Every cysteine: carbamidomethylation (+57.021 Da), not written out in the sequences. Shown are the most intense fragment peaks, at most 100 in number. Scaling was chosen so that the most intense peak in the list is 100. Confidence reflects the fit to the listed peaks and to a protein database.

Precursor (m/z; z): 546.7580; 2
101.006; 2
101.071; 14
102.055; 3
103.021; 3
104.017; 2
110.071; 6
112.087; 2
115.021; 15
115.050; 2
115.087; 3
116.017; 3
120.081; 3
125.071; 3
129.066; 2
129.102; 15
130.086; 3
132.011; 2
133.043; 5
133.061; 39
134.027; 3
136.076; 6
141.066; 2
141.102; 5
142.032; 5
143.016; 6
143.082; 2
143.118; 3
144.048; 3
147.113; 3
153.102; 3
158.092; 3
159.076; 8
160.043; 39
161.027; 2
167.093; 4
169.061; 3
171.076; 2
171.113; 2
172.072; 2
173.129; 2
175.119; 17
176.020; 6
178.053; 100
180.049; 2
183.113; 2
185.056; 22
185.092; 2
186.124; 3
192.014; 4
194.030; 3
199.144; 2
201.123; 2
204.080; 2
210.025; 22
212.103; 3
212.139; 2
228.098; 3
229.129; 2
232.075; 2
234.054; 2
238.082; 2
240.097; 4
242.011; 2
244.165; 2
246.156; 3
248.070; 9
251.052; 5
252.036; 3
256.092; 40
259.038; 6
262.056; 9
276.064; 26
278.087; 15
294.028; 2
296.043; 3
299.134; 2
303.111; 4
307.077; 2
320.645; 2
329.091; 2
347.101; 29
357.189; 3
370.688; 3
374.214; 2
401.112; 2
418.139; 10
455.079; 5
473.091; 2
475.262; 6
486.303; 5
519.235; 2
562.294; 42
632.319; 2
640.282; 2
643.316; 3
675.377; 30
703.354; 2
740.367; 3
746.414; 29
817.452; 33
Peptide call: DCAAISTQAR (near certain, 99%)
Mods: only the fixed ones
Chemical formula: C42H73N15O17S
Precursor error: -1.4 ppm
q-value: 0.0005
Precursor neutral mass: 1091.501 Da
Ions assigned:
562.294  y5
817.452  y8
675.377  y6
347.101  b3
746.414  y7
276.064  b2
175.119  y1
101.071  immonium Q
418.139  b4
248.070  a2
475.262  y4
133.043  immonium C(cam)
303.111  int. CAA
246.156  y2
158.092  y1-NH3
357.189  y3-NH3
229.129  y2-NH3
329.091  b3-H2O
112.087  immonium R-NH3
374.214  y3

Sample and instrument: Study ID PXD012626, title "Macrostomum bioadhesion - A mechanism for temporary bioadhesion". Taxonomy: Macrostomum lignano. Sample details: strain: DV1; material: adhesive footprints. The enzyme used for digestion was trypsin. Measured on Q Exactive (HCD).